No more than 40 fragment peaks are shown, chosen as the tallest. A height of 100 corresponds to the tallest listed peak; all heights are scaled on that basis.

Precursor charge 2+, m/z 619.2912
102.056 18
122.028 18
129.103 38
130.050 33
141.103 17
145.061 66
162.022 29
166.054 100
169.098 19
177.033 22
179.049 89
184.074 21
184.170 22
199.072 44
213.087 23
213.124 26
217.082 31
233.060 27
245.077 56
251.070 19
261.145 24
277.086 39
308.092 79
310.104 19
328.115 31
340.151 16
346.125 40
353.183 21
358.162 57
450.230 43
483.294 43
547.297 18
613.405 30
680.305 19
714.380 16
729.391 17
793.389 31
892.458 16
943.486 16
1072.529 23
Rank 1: (+42.01)-SSEVIRGTAEM(+15.99) (confidence 0.99)
PTMs: acetylation on the N-terminus and oxidation on M11; Elemental formula: C49H84N14O21S; Mass error: +1.8 ppm; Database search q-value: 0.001; From protein: Asparagine--tRNA ligase, cytoplasmic (Nars1, Q8BP47); Residues: 2-12; Observed mass: 1236.568 Da
Assigned peaks:
y1: 166.054
y6: 680.305
y7: 793.389
y8: 892.458
b1: 130.050
b2: 217.082
b3: 346.125
b6: 714.380
b9: 943.486
b10: 1072.529
y2-H2O: 277.086
y7-CH4SO: 729.391
b2-H2O: 199.072
b3-H2O: 328.115
a1: 102.056

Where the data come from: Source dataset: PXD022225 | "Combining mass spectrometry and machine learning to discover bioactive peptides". The origin of the sample is Mus musculus. The sample: material: liver; strain: C57BL/KS; genotype: Lepr db/+; health: lean control; time: age 15 weeks. These are peptides measured without any protease digest. Fragmentation | HCD.